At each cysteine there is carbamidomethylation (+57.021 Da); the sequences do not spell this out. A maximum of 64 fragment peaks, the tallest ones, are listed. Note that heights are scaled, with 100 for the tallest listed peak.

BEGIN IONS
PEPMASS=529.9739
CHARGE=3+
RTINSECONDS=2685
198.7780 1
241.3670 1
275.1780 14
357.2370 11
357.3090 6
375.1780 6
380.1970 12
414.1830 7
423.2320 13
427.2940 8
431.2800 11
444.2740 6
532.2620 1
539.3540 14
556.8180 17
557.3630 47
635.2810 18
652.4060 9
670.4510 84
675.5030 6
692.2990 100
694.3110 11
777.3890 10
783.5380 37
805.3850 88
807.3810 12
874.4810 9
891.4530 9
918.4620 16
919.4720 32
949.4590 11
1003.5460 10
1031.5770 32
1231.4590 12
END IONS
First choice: ARYEN(deam)GILLLSIPK, 85%
Modified residues: deamidation on N5
Formula: C73H122N18O21
Mass error: -2.1 ppm
Source protein: Heat shock protein Hsp20 (Fjoh_4413, A5FBJ9)
Order not shown by the fragments: A1-N5, S11-K14
Peak labels:
427.2940 → int. LLLS
444.2740 → y4
539.3540 → y5-H2O
557.3630 → y5
635.2810 → b5
670.4510 → y6
692.2990 → b6
777.3890 → a7
783.5380 → y7
805.3850 → b7
918.4620 → b8

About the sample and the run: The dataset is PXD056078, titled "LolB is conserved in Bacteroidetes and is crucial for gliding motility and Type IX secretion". The sample material stems from Flavobacterium johnsoniae. The protease here was trypsin. Instrument = timsTOF Pro.